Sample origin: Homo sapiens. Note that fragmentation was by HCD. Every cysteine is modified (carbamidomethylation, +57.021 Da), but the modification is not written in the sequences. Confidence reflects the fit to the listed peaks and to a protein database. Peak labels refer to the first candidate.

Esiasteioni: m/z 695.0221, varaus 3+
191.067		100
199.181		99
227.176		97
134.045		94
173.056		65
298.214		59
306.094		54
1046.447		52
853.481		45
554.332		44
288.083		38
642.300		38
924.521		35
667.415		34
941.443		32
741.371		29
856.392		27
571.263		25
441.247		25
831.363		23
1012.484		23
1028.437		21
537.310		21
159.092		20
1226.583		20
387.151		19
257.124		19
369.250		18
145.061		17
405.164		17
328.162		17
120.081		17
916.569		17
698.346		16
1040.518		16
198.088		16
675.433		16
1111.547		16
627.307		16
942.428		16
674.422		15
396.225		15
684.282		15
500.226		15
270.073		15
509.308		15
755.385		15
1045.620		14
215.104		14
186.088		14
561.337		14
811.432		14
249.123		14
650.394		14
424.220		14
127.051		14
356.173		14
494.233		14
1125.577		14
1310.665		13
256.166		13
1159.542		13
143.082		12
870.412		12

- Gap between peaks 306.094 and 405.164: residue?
  The gap equals 99.070 and corresponds to valine (V), which has a residue mass of 99.068.

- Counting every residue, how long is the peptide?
  The peptide has 21 residues.

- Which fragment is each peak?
  134.045	y1 +D
191.067	y2 +G
306.094	y3 +D
405.164	y4 +V
831.363	y8
1159.542	y11 +LSQ
227.176	b2 +LL
298.214	b3 +A
369.250	b4 +A
554.332	b6 +GQ
667.415	b7 +L
853.481	b9 +AD
924.521	b10 +A
173.056	y2-H2O
288.083	y3-H2O
387.151	y4-H2O
537.310	b6-NH3
650.394	b7-NH3
199.181	a2
143.082	internal AA
186.088	internal GQ
215.104	internal VD
256.166	internal LAA
257.124	internal AGQ
328.162	internal AAGQ
356.173	internal FHA
500.226	internal SQFH
120.081	Imm-F

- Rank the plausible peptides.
    LLAAGQLADALSQFHAAVDGD - almost certain

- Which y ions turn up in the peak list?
  y1, y2, y3, y4, y8 and y11.

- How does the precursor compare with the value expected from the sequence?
  Theoretical m/z 695.0200; mass error +3.0 ppm.

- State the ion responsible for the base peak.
  The ion at m/z 191.067 is y2, corresponding to the last 2 residues (GD), charge 1+.